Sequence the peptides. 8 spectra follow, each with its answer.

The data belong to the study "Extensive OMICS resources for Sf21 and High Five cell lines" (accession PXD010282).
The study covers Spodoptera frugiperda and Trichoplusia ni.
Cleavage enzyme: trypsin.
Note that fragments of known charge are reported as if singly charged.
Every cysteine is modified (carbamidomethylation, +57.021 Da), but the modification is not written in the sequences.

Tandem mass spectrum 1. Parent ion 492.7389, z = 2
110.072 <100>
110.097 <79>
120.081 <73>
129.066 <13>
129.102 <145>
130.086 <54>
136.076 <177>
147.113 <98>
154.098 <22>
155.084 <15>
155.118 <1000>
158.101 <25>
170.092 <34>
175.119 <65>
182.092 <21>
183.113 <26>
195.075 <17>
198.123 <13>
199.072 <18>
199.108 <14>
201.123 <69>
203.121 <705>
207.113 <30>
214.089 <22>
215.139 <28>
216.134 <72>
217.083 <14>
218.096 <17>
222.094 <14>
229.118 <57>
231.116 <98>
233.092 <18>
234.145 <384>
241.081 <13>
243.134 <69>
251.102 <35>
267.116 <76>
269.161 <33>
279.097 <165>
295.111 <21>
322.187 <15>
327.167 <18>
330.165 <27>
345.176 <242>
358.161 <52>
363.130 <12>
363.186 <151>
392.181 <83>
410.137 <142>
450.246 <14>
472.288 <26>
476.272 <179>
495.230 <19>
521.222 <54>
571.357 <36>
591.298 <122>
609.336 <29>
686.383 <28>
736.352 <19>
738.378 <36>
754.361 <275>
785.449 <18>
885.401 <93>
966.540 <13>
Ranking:
1) VMYDIESK [confident, 99%]
PTMs: none; Formula: C43H69N9O15S; Calculated monoisotopic mass: 983.4634 Da; Backbone bonds with an ion: 7 of 7; Stretches of unproven order: none
Explained peaks: 129.102: y1-H2O | 130.086: y1-NH3 | 136.076: imm(Y) | 147.113: y1 | 199.072: ES-H2O internal | 201.123: DI-CO internal | 203.121: a2 | 215.139: IE-CO internal | 216.134: y2-H2O | 217.083: ES internal | 229.118: DI internal | 231.116: b2 | 234.145: y2 | 243.134: IE internal | 251.102: YD-CO internal | 267.116: MY-CO internal | 279.097: YD internal | 295.111: MY internal | 330.165: IES internal | 345.176: y3-H2O | 358.161: DIE internal | 363.186: y3 | 392.181: YDI internal | 410.137: MYD internal | 476.272: y4 | 521.222: YDIE internal | 591.298: y5 | 736.352: y6-H2O | 754.361: y6 | 885.401: y7

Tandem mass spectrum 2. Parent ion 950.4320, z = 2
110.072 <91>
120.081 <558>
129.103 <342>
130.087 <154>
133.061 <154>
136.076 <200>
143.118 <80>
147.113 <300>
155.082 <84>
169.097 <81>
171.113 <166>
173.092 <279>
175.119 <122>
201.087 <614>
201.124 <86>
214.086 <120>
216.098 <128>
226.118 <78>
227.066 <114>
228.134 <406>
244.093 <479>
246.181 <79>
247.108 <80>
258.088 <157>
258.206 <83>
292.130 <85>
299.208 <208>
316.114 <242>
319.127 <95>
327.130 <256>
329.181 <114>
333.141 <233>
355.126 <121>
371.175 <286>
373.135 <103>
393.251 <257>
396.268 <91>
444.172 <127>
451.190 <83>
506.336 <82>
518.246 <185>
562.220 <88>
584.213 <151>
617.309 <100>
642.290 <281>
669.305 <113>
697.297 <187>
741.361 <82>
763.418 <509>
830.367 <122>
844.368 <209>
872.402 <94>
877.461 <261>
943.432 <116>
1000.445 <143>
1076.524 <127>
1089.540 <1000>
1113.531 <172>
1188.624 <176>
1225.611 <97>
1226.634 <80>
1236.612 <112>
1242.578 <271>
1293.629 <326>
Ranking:
1) AEDQYGFPDNPCIFVK [confident, 99%]
PTMs: only the fixed ones; Formula: C86H122N20O27S; Calculated monoisotopic mass: 1898.8509 Da; Backbone bonds with an ion: 12 of 15; Stretches of unproven order: A1-E2, P8-D9, P11-C12
Explained peaks: 120.081: imm(F) | 129.103: y1-H2O | 130.087: y1-NH3 | 136.076: imm(Y) | 147.113: y1 | 173.092: a2 | 201.087: b2 | 216.098: DQ-CO internal | 244.093: DQ internal | 246.181: y2 | 258.088: PC internal | 292.130: QY internal | 316.114: b3 | 327.130: PDN internal | 355.126: EDQ-H2O internal | 371.175: PCI internal | 373.135: EDQ internal | 393.251: y3 | 444.172: b4 | 506.336: y4 | 518.246: PCIF internal | 584.213: PDNPC internal | 617.309: PCIFV internal | 697.297: PDNPCI internal | 763.418: y6 | 877.461: y7 | 1089.540: y9 | 1236.612: y10 | 1293.629: y11

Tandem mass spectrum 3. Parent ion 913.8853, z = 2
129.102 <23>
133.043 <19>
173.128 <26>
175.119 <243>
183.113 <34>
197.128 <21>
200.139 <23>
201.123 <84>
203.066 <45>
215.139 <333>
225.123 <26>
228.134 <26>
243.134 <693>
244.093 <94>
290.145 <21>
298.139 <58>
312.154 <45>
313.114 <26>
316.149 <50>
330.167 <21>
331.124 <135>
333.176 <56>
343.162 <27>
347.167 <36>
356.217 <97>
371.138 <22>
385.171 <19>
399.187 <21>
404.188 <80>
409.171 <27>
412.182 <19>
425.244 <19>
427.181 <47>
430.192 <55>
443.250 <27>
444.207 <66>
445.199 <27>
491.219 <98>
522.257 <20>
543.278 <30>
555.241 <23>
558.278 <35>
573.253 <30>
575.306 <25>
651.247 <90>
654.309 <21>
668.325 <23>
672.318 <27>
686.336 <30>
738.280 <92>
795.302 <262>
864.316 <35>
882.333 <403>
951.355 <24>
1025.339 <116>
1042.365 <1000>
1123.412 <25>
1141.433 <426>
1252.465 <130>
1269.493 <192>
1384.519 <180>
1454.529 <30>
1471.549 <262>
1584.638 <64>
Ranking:
1) LELSDQVCSGSCSGGDR [confident, 99%]
PTMs: only the fixed ones; Formula: C69H115N23O31S2; Calculated monoisotopic mass: 1825.7571 Da; Backbone bonds with an ion: 15 of 16; Stretches of unproven order: L1-E2
Explained peaks: 133.043: imm(C(cam)) | 173.128: LS-CO internal | 175.119: y1 | 183.113: LS-H2O internal | 200.139: QV-CO internal | 201.123: LS internal | 203.066: SD internal | 215.139: a2 | 225.123: b2-H2O | 228.134: QV internal | 243.134: b2 | 244.093: DQ internal | 290.145: y2 | 298.139: LSD-H2O internal | 312.154: ELS-H2O internal | 313.114: SDQ-H2O internal | 316.149: LSD internal | 330.167: ELS internal | 331.124: SDQ internal | 343.162: DQV internal | 347.167: y3 | 356.217: b3 | 404.188: y4 | 430.192: SDQV internal | 443.250: b4 | 444.207: LSDQ internal | 491.219: y5 | 558.278: b5 | 651.247: y6 | 668.325: b6-H2O | 686.336: b6 | 738.280: y7 | 795.302: y8 | 864.316: y9-H2O | 882.333: y9 | 1025.339: y10-NH3 | 1042.365: y10 | 1141.433: y11 | 1252.465: y12-NH3 | 1269.493: y12 | 1384.519: y13 | 1454.529: y14-NH3 | 1471.549: y14 | 1584.638: y15

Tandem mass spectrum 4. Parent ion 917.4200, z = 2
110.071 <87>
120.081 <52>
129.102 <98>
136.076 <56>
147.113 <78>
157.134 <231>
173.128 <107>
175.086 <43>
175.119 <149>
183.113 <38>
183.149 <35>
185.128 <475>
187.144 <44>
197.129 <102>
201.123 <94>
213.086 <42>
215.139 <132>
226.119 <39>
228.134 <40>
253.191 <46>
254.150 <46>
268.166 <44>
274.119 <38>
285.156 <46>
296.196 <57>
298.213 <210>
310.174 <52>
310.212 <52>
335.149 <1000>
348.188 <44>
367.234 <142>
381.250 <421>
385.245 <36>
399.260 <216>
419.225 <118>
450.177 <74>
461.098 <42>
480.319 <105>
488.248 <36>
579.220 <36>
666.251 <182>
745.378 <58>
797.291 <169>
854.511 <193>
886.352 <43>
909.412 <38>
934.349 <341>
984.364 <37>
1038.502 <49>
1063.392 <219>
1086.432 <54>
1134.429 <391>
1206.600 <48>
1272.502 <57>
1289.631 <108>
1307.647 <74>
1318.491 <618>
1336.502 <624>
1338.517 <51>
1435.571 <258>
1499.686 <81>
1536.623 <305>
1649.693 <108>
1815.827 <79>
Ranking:
1) ALLTVW(+15.99)AEHMSEDCR [confident, 99%]
PTMs: oxidation on W6; Formula: C77H120N22O26S2; Calculated monoisotopic mass: 1832.8186 Da; Backbone bonds with an ion: 13 of 14; Stretches of unproven order: A1-L2
Explained peaks: 110.071: imm(H) | 157.134: a2 | 173.128: TV-CO internal | 175.119: y1 | 183.113: TV-H2O internal | 185.128: b2 | 187.144: LT-CO internal | 197.129: LT-H2O internal | 201.123: TV internal | 215.139: LT internal | 274.119: W(+15.99)A internal | 298.213: b3 | 335.149: y2 | 381.250: b4-H2O | 399.260: b4 | 450.177: y3 | 480.319: b5-H2O | 579.220: y4 | 666.251: y5 | 797.291: y6 | 934.349: y7 | 1063.392: y8 | 1134.429: y9 | 1318.491: y10-H2O | 1336.502: y10 | 1435.571: y11 | 1499.686: b13 | 1536.623: y12 | 1649.693: y13

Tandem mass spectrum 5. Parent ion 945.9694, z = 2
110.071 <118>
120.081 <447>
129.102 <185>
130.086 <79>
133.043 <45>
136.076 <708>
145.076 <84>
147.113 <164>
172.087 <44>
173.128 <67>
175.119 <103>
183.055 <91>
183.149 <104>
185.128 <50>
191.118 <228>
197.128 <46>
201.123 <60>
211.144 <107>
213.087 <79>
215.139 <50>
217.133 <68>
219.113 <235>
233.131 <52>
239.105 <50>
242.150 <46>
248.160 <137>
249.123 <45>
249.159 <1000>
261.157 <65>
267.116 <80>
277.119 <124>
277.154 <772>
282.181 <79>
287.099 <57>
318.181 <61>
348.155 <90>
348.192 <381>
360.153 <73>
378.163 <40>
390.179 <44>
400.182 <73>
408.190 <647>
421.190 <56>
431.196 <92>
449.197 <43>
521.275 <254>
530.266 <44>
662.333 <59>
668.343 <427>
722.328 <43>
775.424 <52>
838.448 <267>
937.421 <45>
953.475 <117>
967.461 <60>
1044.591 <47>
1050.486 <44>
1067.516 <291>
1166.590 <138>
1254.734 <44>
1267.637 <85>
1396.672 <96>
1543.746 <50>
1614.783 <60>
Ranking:
1) YIAFETVNDGIFICTK [confident, 99%]
PTMs: only the fixed ones; Formula: C87H131N19O26S; Calculated monoisotopic mass: 1889.9233 Da; Backbone bonds with an ion: 13 of 15; Stretches of unproven order: Y1-I2, G10-I11
Explained peaks: 120.081: imm(F) | 129.102: y1-H2O | 130.086: y1-NH3 | 133.043: imm(C(cam)) | 136.076: imm(Y) | 147.113: y1 | 173.128: TV-CO internal | 185.128: IA internal | 191.118: AF-CO internal | 201.123: TV internal | 219.113: AF internal | 248.160: y2 | 249.123: FE-CO internal | 249.159: a2 | 261.157: IF internal | 277.119: FE internal | 277.154: b2 | 287.099: NDG internal | 318.181: GIF internal | 348.155: AFE internal | 348.192: b3 | 360.153: FET-H2O internal | 378.163: FET internal | 390.179: y3-H2O | 400.182: NDGI internal | 408.190: y3 | 421.190: FIC internal | 521.275: y4 | 668.343: y5 | 838.448: y7 | 953.475: y8 | 1050.486: y9-NH3 | 1067.516: y9 | 1166.590: y10 | 1267.637: y11 | 1396.672: y12 | 1543.746: y13 | 1614.783: y14

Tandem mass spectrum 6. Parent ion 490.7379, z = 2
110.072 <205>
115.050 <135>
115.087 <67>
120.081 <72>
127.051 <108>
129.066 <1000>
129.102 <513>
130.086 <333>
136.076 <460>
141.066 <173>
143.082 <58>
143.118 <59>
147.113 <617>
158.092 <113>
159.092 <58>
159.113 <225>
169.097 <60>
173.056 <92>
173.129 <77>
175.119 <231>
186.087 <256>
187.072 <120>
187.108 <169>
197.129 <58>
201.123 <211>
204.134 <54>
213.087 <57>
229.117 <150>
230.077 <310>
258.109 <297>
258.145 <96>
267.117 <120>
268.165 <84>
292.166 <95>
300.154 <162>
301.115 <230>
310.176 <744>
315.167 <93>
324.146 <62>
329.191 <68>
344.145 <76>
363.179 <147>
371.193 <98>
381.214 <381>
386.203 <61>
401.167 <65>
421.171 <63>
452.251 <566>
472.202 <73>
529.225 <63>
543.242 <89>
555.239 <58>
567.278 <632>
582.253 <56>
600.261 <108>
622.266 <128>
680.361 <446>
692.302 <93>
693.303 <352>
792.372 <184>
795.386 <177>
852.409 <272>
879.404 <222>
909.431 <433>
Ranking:
1) AGGDLDAAYK [confident, 99%]
PTMs: none; Formula: C42H65N11O16; Calculated monoisotopic mass: 979.4611 Da; Backbone bonds with an ion: 9 of 9; Stretches of unproven order: none
Explained peaks: 115.050: GG internal | 115.087: AA-CO internal | 129.066: b2 | 129.102: y1-H2O | 130.086: y1-NH3 | 136.076: imm(Y) | 143.082: AA internal | 147.113: y1 | 158.092: a3 | 173.056: GD internal | 186.087: b3 | 187.072: DA internal | 201.123: DL-CO internal | 229.117: DL internal | 230.077: GGD internal | 258.109: DAA internal | 292.166: y2-H2O | 300.154: LDA internal | 301.115: b4 | 310.176: y2 | 344.145: DLD internal | 371.193: LDAA internal | 381.214: y3 | 401.167: GDLD internal | 421.171: DAAY internal | 452.251: y4 | 529.225: b6 | 567.278: y5 | 582.253: b7-H2O | 600.261: b7 | 680.361: y6 | 795.386: y7 | 852.409: y8 | 909.431: y9

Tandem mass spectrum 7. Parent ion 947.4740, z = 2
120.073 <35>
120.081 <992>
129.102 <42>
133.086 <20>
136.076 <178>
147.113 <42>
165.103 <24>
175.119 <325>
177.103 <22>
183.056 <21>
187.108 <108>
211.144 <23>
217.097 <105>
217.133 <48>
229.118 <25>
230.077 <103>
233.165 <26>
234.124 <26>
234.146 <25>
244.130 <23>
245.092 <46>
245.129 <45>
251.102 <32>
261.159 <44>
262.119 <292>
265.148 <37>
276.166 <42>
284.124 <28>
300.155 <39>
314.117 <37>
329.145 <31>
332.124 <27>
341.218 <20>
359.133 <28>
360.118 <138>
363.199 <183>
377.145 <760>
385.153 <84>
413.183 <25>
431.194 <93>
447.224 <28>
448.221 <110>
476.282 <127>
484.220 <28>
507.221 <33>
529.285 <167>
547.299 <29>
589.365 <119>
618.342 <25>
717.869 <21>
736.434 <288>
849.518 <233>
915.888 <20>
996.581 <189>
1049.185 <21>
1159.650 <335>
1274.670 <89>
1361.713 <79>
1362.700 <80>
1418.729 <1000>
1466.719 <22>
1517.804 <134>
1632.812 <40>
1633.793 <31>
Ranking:
1) FNDVGSDYFIFLLSTR [confident, 99%]
PTMs: none; Formula: C89H128N20O26; Calculated monoisotopic mass: 1892.9309 Da; Backbone bonds with an ion: 14 of 15; Stretches of unproven order: F1-N2
Explained peaks: 120.081: imm(F) | 136.076: imm(Y) | 175.119: y1 | 230.077: ND internal | 233.165: FI-CO internal | 234.124: a2 | 244.130: VGS internal | 245.092: b2-NH3 | 261.159: FI internal | 262.119: b2 | 276.166: y2 | 329.145: NDV internal | 359.133: b3-H2O | 360.118: b3-NH3 | 363.199: y3 | 377.145: b3 | 476.282: y4 | 589.365: y5 | 736.434: y6 | 849.518: y7 | 996.581: y8 | 1159.650: y9 | 1274.670: y10 | 1361.713: y11 | 1418.729: y12 | 1517.804: y13 | 1632.812: y14

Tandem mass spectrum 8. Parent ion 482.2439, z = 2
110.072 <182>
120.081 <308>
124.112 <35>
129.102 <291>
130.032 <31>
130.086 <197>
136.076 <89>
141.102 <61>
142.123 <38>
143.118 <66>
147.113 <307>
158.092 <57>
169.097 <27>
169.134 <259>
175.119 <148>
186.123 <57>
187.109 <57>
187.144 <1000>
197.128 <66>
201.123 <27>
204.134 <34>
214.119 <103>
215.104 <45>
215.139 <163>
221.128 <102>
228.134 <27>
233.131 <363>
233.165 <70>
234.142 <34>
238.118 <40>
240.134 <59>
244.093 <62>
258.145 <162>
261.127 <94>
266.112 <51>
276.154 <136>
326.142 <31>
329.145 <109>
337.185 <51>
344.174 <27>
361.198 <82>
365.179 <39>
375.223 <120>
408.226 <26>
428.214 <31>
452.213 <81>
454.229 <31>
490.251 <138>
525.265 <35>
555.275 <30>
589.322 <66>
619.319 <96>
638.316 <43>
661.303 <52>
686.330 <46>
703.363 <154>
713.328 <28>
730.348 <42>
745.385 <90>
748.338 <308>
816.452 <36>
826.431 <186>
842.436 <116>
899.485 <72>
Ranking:
1) M(+15.99)LNVDVEK [confident, 99%]
PTMs: oxidation on M1; Formula: C40H70N10O15S; Calculated monoisotopic mass: 962.4743 Da; Backbone bonds with an ion: 7 of 7; Stretches of unproven order: none
Explained peaks: 129.102: y1-H2O | 130.086: y1-NH3 | 147.113: y1 | 197.128: b2-CH4SO | 233.131: a2 | 258.145: y2-H2O | 261.127: b2 | 276.154: y2 | 329.145: NVD internal | 375.223: y3 | 428.214: NVDV internal | 490.251: y4 | 525.265: b5-CH4SO | 589.322: y5 | 686.330: y6-NH3 | 703.363: y6 | 816.452: y7